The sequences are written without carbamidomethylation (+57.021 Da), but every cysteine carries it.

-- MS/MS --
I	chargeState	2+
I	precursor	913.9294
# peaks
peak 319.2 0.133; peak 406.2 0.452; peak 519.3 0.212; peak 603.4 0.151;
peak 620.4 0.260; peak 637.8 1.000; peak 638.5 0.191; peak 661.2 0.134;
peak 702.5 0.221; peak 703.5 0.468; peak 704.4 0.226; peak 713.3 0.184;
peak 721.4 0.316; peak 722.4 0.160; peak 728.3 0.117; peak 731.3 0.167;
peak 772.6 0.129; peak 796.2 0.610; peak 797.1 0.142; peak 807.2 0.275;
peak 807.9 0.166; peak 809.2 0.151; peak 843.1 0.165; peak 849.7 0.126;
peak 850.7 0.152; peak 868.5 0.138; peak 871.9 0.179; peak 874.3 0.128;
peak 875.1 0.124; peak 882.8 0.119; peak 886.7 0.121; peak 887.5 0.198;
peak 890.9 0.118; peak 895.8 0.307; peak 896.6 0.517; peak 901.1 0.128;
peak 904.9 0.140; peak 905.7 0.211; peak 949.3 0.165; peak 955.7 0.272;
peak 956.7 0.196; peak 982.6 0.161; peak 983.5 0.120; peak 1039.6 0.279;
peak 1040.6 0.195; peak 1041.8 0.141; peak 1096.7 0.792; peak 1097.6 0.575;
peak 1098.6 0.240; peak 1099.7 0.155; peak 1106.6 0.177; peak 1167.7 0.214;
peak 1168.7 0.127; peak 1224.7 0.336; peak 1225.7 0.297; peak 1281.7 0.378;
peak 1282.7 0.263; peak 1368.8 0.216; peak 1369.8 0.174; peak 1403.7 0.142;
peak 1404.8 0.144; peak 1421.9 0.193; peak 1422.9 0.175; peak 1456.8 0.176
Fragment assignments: 319.2 -> y3 | 406.2 -> y4 | 519.3 -> y5 | 603.4 -> b8 or y6-NH3 | 620.4 -> y6 | 713.3 -> b10-H2O | 721.4 -> y7 | 722.4 -> y7 13C | 731.3 -> b10 | 843.1 -> y19++ | 868.5 -> y8 | 904.9 -> prec-H2O++ | 982.6 -> y9 | 983.5 -> y9 13C | 1039.6 -> y10 | 1040.6 -> y10 13C | 1096.7 -> y11 | 1097.6 -> y11 13C | 1106.6 -> b14 | 1167.7 -> y12 | 1168.7 -> y12 13C | 1224.7 -> y13 | 1225.7 -> y13 13C | 1281.7 -> y14 | 1282.7 -> y14 13C | 1368.8 -> y15 | 1369.8 -> y15 13C | 1403.7 -> b17-H2O | 1404.8 -> b17-NH3 | 1421.9 -> b17 | 1422.9 -> b17 13C
Peptide: AAAASSSGGAGGNFTTLSSGR - 0.99
Elemental formula: C73H119N25O30
Theoretical neutral mass: 1825.8555 Da
Precursor error: -6.1 ppm
Bonds covered: 14 of 20
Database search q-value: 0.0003
Protein match: Protein ENHANCED DISEASE RESISTANCE 2 C-terminal domain-containing protein (CHLRE_04g221050v5, A0A2K3DUC1)
Position in protein: 154-174
Residues the ladder does not order: A3-S6, S19-R21

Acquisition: The sample was taken from Chlamydomonas reinhardtii. Proteolysis was carried out with trypsin. Low-resolution MS/MS; allow 0.5 m/z on fragment masses.